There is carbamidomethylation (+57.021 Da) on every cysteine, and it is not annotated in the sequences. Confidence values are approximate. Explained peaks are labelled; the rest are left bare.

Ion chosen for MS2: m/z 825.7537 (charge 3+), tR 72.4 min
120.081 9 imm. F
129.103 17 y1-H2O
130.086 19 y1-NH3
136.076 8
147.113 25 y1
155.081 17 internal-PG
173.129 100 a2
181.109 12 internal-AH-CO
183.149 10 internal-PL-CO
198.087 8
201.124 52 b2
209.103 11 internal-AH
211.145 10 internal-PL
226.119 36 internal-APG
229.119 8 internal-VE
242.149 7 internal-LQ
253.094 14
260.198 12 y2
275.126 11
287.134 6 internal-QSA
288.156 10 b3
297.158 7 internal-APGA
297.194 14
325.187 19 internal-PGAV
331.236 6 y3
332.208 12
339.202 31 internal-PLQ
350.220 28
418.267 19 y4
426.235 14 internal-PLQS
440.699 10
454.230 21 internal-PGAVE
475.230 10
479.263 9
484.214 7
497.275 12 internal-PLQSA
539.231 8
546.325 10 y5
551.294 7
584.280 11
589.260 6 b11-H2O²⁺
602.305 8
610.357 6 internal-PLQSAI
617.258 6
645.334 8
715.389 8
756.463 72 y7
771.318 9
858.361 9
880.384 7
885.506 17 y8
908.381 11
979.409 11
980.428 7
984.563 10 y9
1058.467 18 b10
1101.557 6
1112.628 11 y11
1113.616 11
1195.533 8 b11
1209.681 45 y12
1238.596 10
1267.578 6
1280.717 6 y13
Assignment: SLSPGHTFCAHAPGAVEPLQSAIK, probability 99%
Chemical formula: C109H171N31O33S
Theoretical neutral mass: 2474.2376 Da
Share of listed intensity explained: 72%
Bond coverage: 14 of 23
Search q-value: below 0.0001
Protein's organism: Proteus mirabilis
Measured neutral mass: 2474.239 Da
Looks chimeric with: LVHHDIIDAVMNM[Oxidation]K [z=2] - b3 350.220, y4 539.231, b5 602.305, b6 715.389

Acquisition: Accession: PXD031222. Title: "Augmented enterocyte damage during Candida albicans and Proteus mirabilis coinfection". Species in the dataset: Candida albicans and Proteus mirabilis HI4320. Experimental condition: strain: HI4320; medium: KBM cell culture medium; treatment: none (unconditioned medium); time: 5 h. Proteolysis was carried out with trypsin. Run on Q Exactive HF.